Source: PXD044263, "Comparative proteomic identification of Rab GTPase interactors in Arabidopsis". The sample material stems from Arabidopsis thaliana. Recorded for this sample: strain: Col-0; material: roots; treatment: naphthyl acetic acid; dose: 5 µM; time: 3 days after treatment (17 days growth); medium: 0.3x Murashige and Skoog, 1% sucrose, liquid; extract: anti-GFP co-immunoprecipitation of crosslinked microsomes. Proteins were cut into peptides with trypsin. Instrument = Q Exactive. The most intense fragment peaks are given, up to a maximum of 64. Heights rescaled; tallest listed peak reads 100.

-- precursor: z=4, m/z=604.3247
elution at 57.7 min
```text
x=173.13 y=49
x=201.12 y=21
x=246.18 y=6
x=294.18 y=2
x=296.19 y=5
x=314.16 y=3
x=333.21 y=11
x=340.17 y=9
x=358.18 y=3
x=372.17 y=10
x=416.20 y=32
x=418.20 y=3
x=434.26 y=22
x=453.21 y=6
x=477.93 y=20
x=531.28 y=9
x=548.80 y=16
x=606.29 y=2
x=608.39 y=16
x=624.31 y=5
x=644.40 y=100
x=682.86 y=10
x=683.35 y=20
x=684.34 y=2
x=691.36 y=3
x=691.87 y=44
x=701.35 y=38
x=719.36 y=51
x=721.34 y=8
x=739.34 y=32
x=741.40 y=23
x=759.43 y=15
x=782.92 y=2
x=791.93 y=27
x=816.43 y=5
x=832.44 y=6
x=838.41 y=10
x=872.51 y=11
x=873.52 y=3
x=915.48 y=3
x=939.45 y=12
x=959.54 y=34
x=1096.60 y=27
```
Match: LSSKDSTITVGTQHSLDPLTSVK 0.99
Modifications: none
Monoisotopic mass: 2413.2700 Da
Error: -0.1 ppm
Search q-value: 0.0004
Measured neutral mass: 2413.270 Da
Marked peaks:
```text
x=173.13 y=49 [a2]
x=201.12 y=21 [b2]
x=246.18 y=6 [y2]
x=294.18 y=2 [unknown]
x=296.19 y=5 [unknown]
x=314.16 y=3 [unknown]
x=333.21 y=11 [y3]
x=340.17 y=9 [unknown]
x=358.18 y=3 [unknown]
x=372.17 y=10 [unknown]
x=416.20 y=32 [unknown]
x=418.20 y=3 [internal SSKD]
x=434.26 y=22 [y4]
x=453.21 y=6 [unknown]
x=477.93 y=20 [unknown]
x=531.28 y=9 [b5]
x=548.80 y=16 [y10++]
x=606.29 y=2 [unknown]
x=608.39 y=16 [unknown]
x=624.31 y=5 [unknown]
x=644.40 y=100 [y6]
x=682.86 y=10 [y13-H2O++]
x=683.35 y=20 [unknown]
x=684.34 y=2 [unknown]
x=691.36 y=3 [a7]
x=691.87 y=44 [y13++]
x=701.35 y=38 [b7-H2O]
x=719.36 y=51 [b7]
x=721.34 y=8 [unknown]
x=739.34 y=32 [unknown]
x=741.40 y=23 [y14++]
x=759.43 y=15 [y7]
x=782.92 y=2 [y15-H2O++]
x=791.93 y=27 [y15++]
x=816.43 y=5 [unknown]
x=832.44 y=6 [b8]
x=838.41 y=10 [unknown]
x=872.51 y=11 [y8]
x=873.52 y=3 [unknown]
x=915.48 y=3 [b9-H2O]
x=939.45 y=12 [unknown]
x=959.54 y=34 [y9]
x=1096.60 y=27 [y10]
```